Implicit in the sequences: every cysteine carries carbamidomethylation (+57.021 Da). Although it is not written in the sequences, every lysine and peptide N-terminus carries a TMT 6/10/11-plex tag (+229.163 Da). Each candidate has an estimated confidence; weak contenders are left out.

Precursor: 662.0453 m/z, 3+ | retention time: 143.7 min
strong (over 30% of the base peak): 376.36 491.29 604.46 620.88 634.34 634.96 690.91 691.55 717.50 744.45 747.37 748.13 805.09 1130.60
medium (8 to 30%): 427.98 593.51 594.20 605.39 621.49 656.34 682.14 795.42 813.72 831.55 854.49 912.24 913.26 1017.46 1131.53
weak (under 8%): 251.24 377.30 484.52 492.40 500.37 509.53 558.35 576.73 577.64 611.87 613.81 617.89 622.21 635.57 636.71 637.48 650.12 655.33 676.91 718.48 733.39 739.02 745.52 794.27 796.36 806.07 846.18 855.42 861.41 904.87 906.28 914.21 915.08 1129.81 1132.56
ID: QSIADSWLHLLDK (secure)
Modifications: only the fixed ones; Theoretical neutral mass: 1983.1195 Da; Matched intensity: 70%; Bonds covered: 9 of 12; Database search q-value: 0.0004; Measured neutral mass: 1983.114 Da; Residues whose order the peaks leave open: Q1-I3, A4-D5
What each peak is: 376.36: y1 | 377.30: y1 M+1 | 427.98: y5 2+ | 484.52: y6 2+ | 491.29: y2 | 492.40: y2 M+1 | 500.37: b7-H2O 2+ | 558.35: b3 | 604.46: y3 | 605.39: y3 M+1 | 620.88: y8 2+ | 634.34: b9 2+ | 656.34: prec-H2O 3+ | 682.14: b10-H2O 2+ | 690.91: b10 2+ | 717.50: y4 | 718.48: y4 M+1 | 744.45: b5 | 745.52: b5 M+1 | 747.37: b11 2+ | 805.09: b12 2+ | 831.55: b6 | 854.49: y5 | 855.42: y5 M+1 | 1017.46: b7 | 1130.60: b8 | 1131.53: b8 M+1

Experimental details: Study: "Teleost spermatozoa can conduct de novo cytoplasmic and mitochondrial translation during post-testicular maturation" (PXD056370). Organism of origin: Sparus aurata. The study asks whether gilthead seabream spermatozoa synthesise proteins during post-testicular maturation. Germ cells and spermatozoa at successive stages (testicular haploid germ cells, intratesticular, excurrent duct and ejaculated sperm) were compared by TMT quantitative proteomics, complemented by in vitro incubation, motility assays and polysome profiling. The protein sample was treated with trypsin for digestion. Precursor fragmentation: CID. Low-resolution MS/MS; allow 0.5 m/z on fragment masses.